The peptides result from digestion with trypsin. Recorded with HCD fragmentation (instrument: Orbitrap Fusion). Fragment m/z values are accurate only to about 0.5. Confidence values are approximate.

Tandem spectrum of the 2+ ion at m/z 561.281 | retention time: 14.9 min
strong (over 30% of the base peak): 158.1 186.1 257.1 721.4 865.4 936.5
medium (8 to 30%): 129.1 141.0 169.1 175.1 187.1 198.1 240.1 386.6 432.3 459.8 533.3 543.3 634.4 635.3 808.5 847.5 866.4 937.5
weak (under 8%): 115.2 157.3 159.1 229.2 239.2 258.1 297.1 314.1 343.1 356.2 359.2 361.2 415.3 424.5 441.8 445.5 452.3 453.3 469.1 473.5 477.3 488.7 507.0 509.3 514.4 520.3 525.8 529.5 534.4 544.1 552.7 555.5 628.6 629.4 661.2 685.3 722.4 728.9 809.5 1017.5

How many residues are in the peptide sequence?
It has 12 residues.

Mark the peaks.
* 158.1 = a2
* 169.1 = b2-NH3
* 175.1 = y1
* 186.1 = b2
* 229.2 = a3
* 239.2 = b3-H2O
* 240.1 = b3-NH3
* 257.1 = b3
* 297.1 = b4-NH3
* 314.1 = b4
* 343.1 = y3-H2O
* 415.3 = y4-NH3
* 432.3 = y4
* 459.8 = y10-H2O^2+
* 533.3 = y5
* 534.4 = y5 iso1
* 634.4 = y6
* 635.3 = y6 iso1
* 721.4 = y7
* 722.4 = y7 iso1
* 808.5 = y8
* 809.5 = y8 iso1
* 847.5 = y9-H2O
* 865.4 = y9
* 866.4 = y9 iso1
* 936.5 = y10
* 937.5 = y10 iso1

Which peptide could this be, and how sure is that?
NAAGSSTTASVR - near certain, 99%

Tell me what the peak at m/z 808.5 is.
m/z 808.5, ion y8, the last 8 residues (SSTTASVR), charge 1+.

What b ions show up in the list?
b2, b3 and b4.